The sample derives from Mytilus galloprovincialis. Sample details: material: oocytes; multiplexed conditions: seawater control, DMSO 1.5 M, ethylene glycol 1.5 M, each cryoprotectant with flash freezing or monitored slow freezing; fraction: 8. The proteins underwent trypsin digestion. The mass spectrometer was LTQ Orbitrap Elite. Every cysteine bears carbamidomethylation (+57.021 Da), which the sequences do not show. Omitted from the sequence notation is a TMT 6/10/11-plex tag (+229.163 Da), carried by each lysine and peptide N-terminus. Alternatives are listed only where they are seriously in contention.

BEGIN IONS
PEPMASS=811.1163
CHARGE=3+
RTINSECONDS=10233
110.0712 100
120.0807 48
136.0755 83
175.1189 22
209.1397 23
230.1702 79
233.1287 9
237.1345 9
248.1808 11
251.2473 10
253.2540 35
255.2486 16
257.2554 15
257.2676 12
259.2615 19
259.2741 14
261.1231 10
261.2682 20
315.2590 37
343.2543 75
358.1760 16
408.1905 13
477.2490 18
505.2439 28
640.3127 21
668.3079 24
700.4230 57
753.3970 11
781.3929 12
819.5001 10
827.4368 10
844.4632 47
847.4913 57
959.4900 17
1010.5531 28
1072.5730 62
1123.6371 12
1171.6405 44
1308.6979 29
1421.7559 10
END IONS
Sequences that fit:
1. IPPYFYLHVLDQNLNVTR - 99%
Mods: only the fixed ones
Error: +0.3 ppm
Matched intensity: 82%
Bonds covered: 10 of 17
Neutral mass: 2430.327 Da
Stretches of unproven order: P2-Y4, Q12-T17
Fragment assignments:
imm H: 110.0712
imm F: 120.0807
imm Y: 136.0755
y1: 175.1189
int. HV-CO: 209.1397
intact tag: 230.1702
int. PY-CO: 233.1287
int. HV: 237.1345
int. PY: 261.1231
a1: 315.2590
b1: 343.2543
int. PPY: 358.1760
int. PYF: 408.1905
int. PPYF: 505.2439
int. PPYFY: 668.3079
b4: 700.4230
int. PPYFYL: 781.3929
a5: 819.5001
y7-NH3: 827.4368
y7: 844.4632
b5: 847.4913
y8: 959.4900
b6: 1010.5531
y9: 1072.5730
b7: 1123.6371
y10: 1171.6405
y11: 1308.6979